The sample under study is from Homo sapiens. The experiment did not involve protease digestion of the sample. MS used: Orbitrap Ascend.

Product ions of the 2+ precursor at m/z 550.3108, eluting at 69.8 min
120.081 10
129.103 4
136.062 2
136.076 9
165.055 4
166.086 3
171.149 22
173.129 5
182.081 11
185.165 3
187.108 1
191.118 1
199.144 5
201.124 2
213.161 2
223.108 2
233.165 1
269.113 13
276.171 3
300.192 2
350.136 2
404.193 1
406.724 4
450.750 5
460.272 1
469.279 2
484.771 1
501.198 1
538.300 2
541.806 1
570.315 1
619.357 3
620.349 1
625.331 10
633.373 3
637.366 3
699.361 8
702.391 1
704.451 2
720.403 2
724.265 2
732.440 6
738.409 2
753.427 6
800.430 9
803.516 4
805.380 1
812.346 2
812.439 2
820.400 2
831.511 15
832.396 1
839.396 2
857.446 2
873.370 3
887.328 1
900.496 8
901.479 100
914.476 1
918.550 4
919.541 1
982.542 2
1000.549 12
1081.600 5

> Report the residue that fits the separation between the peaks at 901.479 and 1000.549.
The gap comes to 99.070. The residue that fits is valine (V), residue mass 99.068.

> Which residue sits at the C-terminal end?
Y, that is, tyrosine.

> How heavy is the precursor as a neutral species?
It is 1098.607 Da, since (m/z − 1.00728) × 2 gives that value.

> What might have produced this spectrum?
VVTYRIVSY
Confidence: 99%
Alternative assignments: none

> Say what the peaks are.
182.081: y1; 269.113: y2; 637.366: y5; 800.430: y6; 901.479: y7; 1000.549: y8; 199.144: b2; 300.192: b3; 619.357: b5; 732.440: b6; 831.511: b7; 918.550: b8; 982.542: y8-H2O; 171.149: a2; 704.451: a6; 803.516: a7; 185.165: int. IV-CO; 187.108: int. VS; 213.161: int. IV; 136.076: Imm-Y
Further peaks fit a co-eluting peptide: SLFKSLSRY, 2+, precursor 550.81. Ions: 201.124: b2; 538.300: y4; 625.331: y5; 753.427: y6; 900.496: y7; 919.541: b8